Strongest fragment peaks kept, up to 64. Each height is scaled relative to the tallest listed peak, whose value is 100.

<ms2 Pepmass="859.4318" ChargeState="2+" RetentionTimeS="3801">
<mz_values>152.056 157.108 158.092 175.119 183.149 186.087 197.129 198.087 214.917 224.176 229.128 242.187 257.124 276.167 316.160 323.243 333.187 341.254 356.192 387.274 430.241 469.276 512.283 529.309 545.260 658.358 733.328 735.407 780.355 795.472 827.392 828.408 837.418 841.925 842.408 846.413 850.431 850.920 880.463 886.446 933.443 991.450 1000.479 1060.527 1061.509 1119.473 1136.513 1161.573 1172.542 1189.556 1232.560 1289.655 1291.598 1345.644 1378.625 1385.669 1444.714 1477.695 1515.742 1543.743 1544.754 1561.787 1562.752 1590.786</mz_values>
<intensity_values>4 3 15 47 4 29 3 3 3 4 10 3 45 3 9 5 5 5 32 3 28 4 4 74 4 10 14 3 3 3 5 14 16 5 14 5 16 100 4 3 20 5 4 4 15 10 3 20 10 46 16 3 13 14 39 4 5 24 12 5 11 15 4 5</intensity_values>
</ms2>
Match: no confident match

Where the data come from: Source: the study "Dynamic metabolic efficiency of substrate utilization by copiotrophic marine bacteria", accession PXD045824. The study covers Alteromonas macleodii and Ruegeria pomeroyi DSS-3. Recorded for this sample: strain: DSS-3; material: cells; medium: acetate. Proteins were cut into peptides with trypsin. Instrument: Orbitrap Fusion.